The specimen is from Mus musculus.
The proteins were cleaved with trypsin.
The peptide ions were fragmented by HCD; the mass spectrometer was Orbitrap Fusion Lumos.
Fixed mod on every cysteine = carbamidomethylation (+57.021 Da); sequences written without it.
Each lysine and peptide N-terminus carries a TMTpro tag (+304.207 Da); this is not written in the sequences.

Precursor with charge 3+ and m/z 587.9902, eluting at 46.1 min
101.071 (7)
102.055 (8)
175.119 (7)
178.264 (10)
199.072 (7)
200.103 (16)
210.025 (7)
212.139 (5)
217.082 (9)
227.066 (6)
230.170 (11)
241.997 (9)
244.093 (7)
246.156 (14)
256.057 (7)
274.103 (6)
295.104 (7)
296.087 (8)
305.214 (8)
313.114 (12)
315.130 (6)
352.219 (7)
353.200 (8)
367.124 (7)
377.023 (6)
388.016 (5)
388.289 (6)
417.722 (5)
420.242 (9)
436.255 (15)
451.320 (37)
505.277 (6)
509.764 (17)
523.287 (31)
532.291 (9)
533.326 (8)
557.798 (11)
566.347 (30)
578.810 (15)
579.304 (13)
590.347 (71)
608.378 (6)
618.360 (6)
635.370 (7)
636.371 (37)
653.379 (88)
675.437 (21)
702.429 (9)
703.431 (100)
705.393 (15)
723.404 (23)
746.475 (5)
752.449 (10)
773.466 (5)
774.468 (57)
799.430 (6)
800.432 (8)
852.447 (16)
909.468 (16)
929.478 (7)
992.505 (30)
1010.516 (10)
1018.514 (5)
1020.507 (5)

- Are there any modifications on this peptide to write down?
  The answer is no.

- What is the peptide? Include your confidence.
  MSISEGTVSDK (99%)

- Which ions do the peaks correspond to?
  102.055 = immonium E; 274.103 = int(SEG); 305.214 = tag ion; 436.255 = b1+; 451.320 = y1+; 505.277 = b2-H2O+; 523.287 = b2+; 566.347 = y2+; 608.378 = a3+; 618.360 = b3-H2O+; 635.370 = y3-H2O+; 636.371 = b3+; 653.379 = y3+; 705.393 = b4-H2O+; 723.404 = b4+; 752.449 = y4+; 852.447 = b5+; 909.468 = b6+; 992.505 = b7-H2O+; 1010.516 = b7+

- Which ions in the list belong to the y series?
  y1, y2, y3 and y4.

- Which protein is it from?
  Microtubule-associated protein 1B (Map1b, P14873), residues 1515 to 1525.

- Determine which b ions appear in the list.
  b1, b2, b3, b4, b5, b6 and b7.

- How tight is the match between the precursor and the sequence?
  Compared with the calculated m/z (587.9898), the error amounts to +0.7 ppm.